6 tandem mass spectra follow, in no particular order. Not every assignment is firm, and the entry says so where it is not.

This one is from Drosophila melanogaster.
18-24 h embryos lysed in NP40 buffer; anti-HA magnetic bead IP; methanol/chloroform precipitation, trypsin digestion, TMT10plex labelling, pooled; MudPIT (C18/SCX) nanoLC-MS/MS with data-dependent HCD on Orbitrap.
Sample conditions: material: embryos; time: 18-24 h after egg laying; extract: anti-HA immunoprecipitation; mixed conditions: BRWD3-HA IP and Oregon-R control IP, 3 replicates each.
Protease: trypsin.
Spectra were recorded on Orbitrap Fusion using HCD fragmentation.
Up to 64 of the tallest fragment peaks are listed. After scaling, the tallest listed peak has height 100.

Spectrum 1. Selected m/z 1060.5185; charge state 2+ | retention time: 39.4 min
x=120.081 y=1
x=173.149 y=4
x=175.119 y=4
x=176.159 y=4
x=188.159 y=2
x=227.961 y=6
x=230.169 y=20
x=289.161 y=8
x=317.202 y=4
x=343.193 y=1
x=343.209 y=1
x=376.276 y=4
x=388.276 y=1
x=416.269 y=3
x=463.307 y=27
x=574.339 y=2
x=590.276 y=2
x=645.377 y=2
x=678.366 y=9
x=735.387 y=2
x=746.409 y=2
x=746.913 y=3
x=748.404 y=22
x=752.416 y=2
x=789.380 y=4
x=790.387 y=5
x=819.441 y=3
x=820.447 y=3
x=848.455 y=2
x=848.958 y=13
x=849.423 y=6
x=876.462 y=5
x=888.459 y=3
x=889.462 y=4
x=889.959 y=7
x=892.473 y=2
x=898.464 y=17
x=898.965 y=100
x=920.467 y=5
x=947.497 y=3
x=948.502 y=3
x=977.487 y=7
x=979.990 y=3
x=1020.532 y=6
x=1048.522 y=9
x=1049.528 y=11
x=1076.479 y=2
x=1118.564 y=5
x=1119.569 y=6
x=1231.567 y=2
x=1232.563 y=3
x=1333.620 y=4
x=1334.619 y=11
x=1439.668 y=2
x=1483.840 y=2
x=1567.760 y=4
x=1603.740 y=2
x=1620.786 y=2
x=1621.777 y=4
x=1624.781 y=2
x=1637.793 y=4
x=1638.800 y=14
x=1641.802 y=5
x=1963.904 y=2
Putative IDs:
1) (+229.16)-SVTGAQDGVGGGDAAATADNR selected as M+1 (prob. 90%)
Mods: a TMT 6/10/11-plex tag on the N-terminus; Order not fixed by the main ion series: T3-G4, Q6-D7, G8-D13, A14-D19
Fragment matches: 230.169 (intact tag) | 289.161 (y2) | 790.387 (y8 iso1) | 317.202 (b1) | 789.380 (y8) | 175.119 (y1) | 889.462 (b7 iso1) | 1232.563 (y14 iso1) | 416.269 (b2) | 888.459 (b7) | 574.339 (b4) | 645.377 (b5) | 1231.567 (y14) | 388.276 (a2)

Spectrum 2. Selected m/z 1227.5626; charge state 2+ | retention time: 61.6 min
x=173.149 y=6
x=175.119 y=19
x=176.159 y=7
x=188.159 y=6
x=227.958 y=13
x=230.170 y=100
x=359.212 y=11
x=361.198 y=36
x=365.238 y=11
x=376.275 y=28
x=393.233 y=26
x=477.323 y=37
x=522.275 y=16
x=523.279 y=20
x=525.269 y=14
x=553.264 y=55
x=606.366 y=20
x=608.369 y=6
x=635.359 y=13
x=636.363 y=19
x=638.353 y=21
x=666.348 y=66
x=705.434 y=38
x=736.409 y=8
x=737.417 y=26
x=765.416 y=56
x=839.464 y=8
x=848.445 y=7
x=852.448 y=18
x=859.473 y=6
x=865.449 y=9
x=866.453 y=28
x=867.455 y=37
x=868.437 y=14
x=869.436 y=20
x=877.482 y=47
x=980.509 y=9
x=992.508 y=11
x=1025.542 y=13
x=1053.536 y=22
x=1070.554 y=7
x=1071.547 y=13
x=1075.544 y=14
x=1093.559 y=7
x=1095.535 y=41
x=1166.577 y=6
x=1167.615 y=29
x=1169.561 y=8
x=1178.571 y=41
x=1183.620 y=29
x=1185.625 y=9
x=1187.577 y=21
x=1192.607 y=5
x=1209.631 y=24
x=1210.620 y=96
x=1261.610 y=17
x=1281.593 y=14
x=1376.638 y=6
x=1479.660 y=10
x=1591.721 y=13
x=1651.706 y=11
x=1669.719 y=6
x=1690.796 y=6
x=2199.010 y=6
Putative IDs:
1) (+229.16)-YC(+57.02)LVSQDADT(+79.97)DGDVETK(+229.16) (prob. 99%)
Mods: a TMT 6/10/11-plex tag on the N-terminus, carbamidomethylation on C2, phosphorylation on T10 and a TMT 6/10/11-plex tag on K17; Order not fixed by the main ion series: G12-D13
Fragment matches: 230.170 (intact tag) | 666.348 (b3) | 765.416 (b4) | 553.264 (b2) | 877.482 (y6) | 1178.571 (p-H3PO4^2) | 1095.535 (b7) | 705.434 (y4) | 477.323 (y2) | 376.275 (y1) | 737.417 (a4) | 393.233 (b1) | 638.353 (a3) | 606.366 (y3) | 852.448 (b5) | 1261.610 (y10-H3PO4) | 1075.544 (y8-H3PO4) | 525.269 (a2) | 1281.593 (b9) | 1591.721 (y13-H3PO4) | 365.238 (a1) | 1651.706 (b13-H3PO4) | 992.508 (y7) | 1479.660 (b11-H3PO4) | 980.509 (b6) | 1166.577 (b8) | 1690.796 (y14-H3PO4) | 1376.638 (y11-H3PO4) | 859.473 (y6-H2O)

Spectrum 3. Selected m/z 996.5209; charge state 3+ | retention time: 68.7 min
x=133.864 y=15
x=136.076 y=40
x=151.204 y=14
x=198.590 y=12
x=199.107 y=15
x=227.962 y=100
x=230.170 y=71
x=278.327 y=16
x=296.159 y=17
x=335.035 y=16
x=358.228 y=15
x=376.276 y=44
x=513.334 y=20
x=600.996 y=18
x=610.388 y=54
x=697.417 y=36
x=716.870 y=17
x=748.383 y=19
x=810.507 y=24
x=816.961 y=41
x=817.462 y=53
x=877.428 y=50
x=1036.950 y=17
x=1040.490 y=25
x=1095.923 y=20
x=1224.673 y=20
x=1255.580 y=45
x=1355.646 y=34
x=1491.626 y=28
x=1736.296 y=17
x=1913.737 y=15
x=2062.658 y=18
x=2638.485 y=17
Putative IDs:
1) (+229.16)-MTQSAEYASGVPPTIGEEVISPHK(+229.16) selected as M+1 (prob. 90%)
Mods: a TMT 6/10/11-plex tag on the N-terminus and a TMT 6/10/11-plex tag on K24; Order not fixed by the main ion series: M1-A5, A8-G10, P12-I15, G16-V19
Fragment matches: 230.170 (intact tag) | 610.388 (y3) | 817.462 (y13^2 iso1) | 877.428 (b6) | 1255.580 (b10) | 376.276 (y1) | 816.961 (y13^2) | 136.076 (imm. Y) | 697.417 (y4) | 1040.490 (b7) | 810.507 (y5) | 1224.673 (y9) | 513.334 (y2) | 748.383 (b5) | 296.159 (PPT internal) | 199.107 (PT internal)

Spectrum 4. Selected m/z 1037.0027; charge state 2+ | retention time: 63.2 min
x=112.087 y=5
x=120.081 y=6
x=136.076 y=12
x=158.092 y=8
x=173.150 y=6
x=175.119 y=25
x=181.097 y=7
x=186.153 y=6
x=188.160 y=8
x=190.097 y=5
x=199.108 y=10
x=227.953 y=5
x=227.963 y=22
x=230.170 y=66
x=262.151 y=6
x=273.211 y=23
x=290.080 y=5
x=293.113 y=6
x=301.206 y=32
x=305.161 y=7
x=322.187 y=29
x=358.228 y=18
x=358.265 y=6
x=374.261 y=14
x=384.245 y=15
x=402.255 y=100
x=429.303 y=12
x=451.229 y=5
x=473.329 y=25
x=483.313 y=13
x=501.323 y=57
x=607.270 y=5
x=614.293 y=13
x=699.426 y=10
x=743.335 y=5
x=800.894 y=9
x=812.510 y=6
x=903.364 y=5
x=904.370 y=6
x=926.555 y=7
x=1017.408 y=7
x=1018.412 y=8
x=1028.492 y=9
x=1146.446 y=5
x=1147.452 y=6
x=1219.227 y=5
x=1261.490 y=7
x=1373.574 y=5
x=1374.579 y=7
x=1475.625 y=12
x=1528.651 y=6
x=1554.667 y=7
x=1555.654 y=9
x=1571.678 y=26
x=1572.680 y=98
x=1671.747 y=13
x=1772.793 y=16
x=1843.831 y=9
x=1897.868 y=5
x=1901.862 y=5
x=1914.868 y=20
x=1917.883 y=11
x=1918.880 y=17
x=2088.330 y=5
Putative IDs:
1) (+229.16)-ATVPTLNENC(+57.02)EYEFR selected as M+1 (prob. 98%)
Mods: a TMT 6/10/11-plex tag on the N-terminus and carbamidomethylation on C10; Order not fixed by the main ion series: P4-T5
Fragment matches: 402.255 (b2) | 1572.680 (y12 iso1) | 230.170 (intact tag) | 501.323 (b3) | 301.206 (b1) | 322.187 (y2) | 1571.678 (y12) | 473.329 (a3) | 175.119 (y1) | 273.211 (a1) | 384.245 (b2-H2O) | 374.261 (a2) | 483.313 (b3-H2O) | 614.293 (y4) | 136.076 (imm. Y) | 699.426 (b5) | 199.108 (PT internal) | 158.092 (y1-NH3) | 1018.412 (y7 iso1) | 1017.408 (y7) | 926.555 (b7) | 305.161 (y2-NH3) | 181.097 (PT-H2O internal) | 1374.579 (y10 iso1) | 120.081 (imm. F) | 812.510 (b6) | 293.113 (EY internal) | 1147.452 (y8 iso1) | 904.370 (y6 iso1) | 903.364 (y6) | 1897.868 (b14) | 743.335 (y5) | 1373.574 (y10) | 290.080 (C(+57.02)E internal) | 451.229 (y3) | 1146.446 (y8) | 112.087 (imm. R-NH3)

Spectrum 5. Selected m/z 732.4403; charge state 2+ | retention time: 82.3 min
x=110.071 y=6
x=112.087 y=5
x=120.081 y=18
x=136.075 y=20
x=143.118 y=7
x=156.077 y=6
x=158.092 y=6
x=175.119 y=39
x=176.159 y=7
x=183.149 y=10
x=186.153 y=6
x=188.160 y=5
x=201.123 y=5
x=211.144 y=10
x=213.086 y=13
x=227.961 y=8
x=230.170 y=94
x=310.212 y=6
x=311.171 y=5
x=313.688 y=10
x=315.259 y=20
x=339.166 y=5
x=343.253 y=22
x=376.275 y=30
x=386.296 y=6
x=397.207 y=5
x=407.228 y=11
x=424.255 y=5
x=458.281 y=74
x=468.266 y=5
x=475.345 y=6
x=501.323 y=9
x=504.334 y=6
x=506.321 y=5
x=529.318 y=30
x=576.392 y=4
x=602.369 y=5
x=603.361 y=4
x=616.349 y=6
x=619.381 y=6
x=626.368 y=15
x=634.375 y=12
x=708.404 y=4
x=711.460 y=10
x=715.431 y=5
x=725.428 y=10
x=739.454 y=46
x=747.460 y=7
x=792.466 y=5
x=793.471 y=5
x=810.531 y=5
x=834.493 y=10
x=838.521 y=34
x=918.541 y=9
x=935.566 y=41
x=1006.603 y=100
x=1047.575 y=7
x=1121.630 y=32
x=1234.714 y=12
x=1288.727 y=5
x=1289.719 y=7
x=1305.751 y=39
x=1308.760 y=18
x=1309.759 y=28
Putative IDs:
1) (+229.16)-IDAPLVLD(-18.01)QLR (prob. 80%)
2) none of these (prob. 20%)
Fragment matches: 1006.603 (y9) | 230.170 (intact tag) | 458.281 (b2) | 739.454 (b5) | 935.566 (y8) | 175.119 (y1) | 838.521 (b6) | 1121.630 (y10) | 529.318 (b3) | 343.253 (b1) | 315.259 (a1) | 626.368 (b4) | 211.144 (PL internal) | 183.149 (PL-CO internal) | 725.428 (y6) | 711.460 (a5) | 501.323 (a3) | 918.541 (y8-NH3) | 310.212 (PLV internal) | 158.092 (y1-NH3) | 339.166 (LD(-18.01)Q internal) | 810.531 (a6) | 112.087 (imm. R-NH3) | 397.207 (DAPL internal) | 708.404 (y6-NH3)

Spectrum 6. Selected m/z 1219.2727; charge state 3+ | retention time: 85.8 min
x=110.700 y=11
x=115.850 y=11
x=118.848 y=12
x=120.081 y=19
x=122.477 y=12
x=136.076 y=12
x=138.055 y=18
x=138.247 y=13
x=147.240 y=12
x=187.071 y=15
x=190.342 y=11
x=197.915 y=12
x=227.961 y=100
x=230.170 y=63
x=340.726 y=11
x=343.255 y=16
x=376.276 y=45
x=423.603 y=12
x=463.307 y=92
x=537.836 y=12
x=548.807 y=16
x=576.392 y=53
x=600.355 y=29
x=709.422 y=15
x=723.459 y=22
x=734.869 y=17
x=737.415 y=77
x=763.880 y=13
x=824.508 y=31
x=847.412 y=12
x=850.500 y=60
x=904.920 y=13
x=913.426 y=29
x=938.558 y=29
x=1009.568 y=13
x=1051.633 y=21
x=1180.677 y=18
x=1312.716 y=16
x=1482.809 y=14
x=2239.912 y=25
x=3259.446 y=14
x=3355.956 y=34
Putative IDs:
1) (+229.16)-IQEHIGTSGGEEGGEDYGQGLMELNTFISK(+229.16) selected as M+1 (prob. 90%)
Mods: a TMT 6/10/11-plex tag on the N-terminus and a TMT 6/10/11-plex tag on K30; Order not fixed by the main ion series: Q2-E3, G6-D16, Y17-M22
Fragment matches: 463.307 (y2) | 737.415 (b4) | 230.170 (intact tag) | 850.500 (b5) | 576.392 (y3) | 376.276 (y1) | 824.508 (y5) | 913.426 (b16^2) | 938.558 (y6) | 600.355 (b3) | 723.459 (y4) | 1051.633 (y7) | 120.081 (imm. F) | 1180.677 (y8) | 343.255 (b1) | 187.071 (GE internal) | 709.422 (a4) | 136.076 (imm. Y)